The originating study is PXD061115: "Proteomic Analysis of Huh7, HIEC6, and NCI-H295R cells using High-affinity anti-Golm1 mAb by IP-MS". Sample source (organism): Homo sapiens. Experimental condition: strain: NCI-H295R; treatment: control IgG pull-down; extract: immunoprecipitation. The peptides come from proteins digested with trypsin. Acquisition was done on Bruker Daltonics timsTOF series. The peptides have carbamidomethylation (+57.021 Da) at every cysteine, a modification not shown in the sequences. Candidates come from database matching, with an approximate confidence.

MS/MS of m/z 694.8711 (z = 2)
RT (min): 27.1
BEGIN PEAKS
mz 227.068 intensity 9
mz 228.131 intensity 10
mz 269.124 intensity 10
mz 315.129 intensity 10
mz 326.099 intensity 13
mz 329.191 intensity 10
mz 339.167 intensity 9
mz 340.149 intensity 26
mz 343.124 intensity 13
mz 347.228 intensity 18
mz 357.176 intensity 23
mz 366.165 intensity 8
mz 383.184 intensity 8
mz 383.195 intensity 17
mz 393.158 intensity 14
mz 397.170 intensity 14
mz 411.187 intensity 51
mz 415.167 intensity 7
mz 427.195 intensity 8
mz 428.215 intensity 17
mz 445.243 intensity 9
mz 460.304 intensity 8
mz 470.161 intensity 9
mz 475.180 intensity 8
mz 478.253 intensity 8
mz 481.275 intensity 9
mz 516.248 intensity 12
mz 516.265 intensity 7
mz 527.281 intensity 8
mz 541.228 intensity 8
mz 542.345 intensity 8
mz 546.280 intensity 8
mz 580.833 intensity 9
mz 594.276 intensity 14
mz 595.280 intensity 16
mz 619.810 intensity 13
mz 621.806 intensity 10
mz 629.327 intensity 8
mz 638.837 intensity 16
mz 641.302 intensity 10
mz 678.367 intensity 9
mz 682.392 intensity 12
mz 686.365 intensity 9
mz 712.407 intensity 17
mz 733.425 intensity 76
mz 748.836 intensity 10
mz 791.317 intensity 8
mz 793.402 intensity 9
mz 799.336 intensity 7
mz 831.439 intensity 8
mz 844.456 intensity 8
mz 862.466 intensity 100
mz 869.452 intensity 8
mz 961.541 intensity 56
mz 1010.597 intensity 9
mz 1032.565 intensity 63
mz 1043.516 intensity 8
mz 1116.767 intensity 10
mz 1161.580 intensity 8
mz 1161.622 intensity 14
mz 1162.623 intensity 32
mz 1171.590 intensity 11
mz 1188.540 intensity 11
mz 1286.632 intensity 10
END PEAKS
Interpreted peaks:
347.228,y3
733.425,y6
862.466,y7
961.541,y8
481.275,y8²⁺
1032.565,y9
1161.622,y10
228.131,b2
357.176,b3
428.215,b4
527.281,b5
844.456,y7-H2O
629.327,y11-H2O²⁺
339.167,b3-H2O
340.149,b3-NH3
411.187,b4-NH3
799.336,b7-NH3
686.365,precursor-NH3²⁺
315.129,int. NEA
516.248,int. ECLL
Possible sequences: {"INEAVECLLSLK": "99%"}
Modified residues: only the fixed ones | Error: -7.5 ppm | Cleavages seen: 6 of 11 | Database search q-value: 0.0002 | Source protein: Bifunctional glutamate/proline--tRNA ligase (EPRS1, P07814) | Protein positions: 850-861 | Taxon: Homo sapiens | Precursor neutral mass: 1387.728 Da